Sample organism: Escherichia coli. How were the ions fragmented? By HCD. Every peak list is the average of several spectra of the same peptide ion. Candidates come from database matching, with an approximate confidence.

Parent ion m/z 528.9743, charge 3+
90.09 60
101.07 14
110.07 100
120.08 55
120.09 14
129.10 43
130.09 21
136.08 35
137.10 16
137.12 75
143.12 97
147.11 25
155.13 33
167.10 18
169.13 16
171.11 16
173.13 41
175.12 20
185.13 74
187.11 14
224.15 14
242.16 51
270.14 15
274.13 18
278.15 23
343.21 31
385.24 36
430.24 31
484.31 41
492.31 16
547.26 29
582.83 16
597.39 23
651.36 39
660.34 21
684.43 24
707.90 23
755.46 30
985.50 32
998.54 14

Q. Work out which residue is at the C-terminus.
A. R (arginine).

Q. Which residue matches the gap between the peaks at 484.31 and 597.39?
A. The residue mass of leucine or isoleucine (L/I) is 113.08, which matches the gap of 113.08.

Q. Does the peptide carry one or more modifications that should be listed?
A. Yes (a heavy SILAC label on R5 and a heavy SILAC label on R14).

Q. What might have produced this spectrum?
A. GLLHR(+10.01)QDASLVSIR(+10.01)
Chance of being right: 99%

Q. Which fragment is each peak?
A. 110.07: imm. H | 143.12: a2 | 185.13: y1 | 484.31: y4 | 651.36: y11^2 | 385.24: y3 | 755.46: y7 | 547.26: int. HR(+10.01)QD | 684.43: y6 | 597.39: y5 | 707.90: y12^2 | 171.11: b2 | 582.83: y10^2 | 101.07: imm. Q | 998.54: y9 | 187.11: int. VS